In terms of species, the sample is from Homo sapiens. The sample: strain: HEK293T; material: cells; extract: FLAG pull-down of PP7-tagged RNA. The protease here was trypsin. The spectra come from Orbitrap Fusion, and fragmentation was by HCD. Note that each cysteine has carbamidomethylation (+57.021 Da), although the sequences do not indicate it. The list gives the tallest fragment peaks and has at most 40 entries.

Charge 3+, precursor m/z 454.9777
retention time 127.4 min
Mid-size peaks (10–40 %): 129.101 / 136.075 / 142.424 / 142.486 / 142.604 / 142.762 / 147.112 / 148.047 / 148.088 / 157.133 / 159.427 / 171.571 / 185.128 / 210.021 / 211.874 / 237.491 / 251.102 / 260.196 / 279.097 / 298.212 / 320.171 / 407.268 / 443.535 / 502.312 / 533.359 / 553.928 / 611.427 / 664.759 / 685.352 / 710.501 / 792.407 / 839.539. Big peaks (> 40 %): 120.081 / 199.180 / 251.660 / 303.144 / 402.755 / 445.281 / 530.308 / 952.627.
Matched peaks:
- a2, 199.18
- y8, 952.63
- y6, 710.50
- y7, 839.54
- b3, 298.21
- y5, 611.43
- y9^2, 533.36
Matches: {"LIALLEVLSQK[Label:2H(4)]K[Label:2H(4)]": "weak"}
Measured neutral mass: 1361.911 Da